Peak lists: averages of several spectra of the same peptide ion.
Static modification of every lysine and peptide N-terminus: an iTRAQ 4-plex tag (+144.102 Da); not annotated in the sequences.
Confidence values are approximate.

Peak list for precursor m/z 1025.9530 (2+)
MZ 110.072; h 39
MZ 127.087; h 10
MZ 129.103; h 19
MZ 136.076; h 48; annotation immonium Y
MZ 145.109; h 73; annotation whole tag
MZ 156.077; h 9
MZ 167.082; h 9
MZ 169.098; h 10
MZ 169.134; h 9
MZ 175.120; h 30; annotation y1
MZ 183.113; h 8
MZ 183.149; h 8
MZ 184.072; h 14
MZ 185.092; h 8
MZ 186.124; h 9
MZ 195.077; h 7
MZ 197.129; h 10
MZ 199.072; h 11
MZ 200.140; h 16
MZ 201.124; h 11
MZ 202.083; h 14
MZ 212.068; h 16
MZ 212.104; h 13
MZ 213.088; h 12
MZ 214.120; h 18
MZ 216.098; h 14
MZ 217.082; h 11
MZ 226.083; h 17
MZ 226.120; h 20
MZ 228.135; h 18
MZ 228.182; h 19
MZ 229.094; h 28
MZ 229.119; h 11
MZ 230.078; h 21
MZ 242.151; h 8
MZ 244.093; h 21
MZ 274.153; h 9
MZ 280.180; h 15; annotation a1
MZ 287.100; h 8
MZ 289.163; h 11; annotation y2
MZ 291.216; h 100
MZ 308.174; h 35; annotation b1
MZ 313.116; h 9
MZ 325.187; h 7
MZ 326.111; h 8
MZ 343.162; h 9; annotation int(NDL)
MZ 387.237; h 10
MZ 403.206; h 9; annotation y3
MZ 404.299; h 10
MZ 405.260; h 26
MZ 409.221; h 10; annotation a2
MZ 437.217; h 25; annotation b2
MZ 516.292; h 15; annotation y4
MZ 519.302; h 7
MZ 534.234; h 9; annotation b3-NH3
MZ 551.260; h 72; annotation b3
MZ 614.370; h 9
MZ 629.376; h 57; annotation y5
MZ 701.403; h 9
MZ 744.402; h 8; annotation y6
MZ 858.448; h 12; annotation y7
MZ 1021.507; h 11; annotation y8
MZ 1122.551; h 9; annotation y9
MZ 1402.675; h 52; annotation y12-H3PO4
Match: YENPS[Phospho]NTYNDLLNNR, fairly confident
Modified residues: phosphorylation on S5
Monoisotopic mass: 2049.8915 Da
Share of listed intensity explained: 43%
Cleavages seen: 12 of 14

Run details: This one is from Plasmodium falciparum. How were the ions fragmented? By HCD.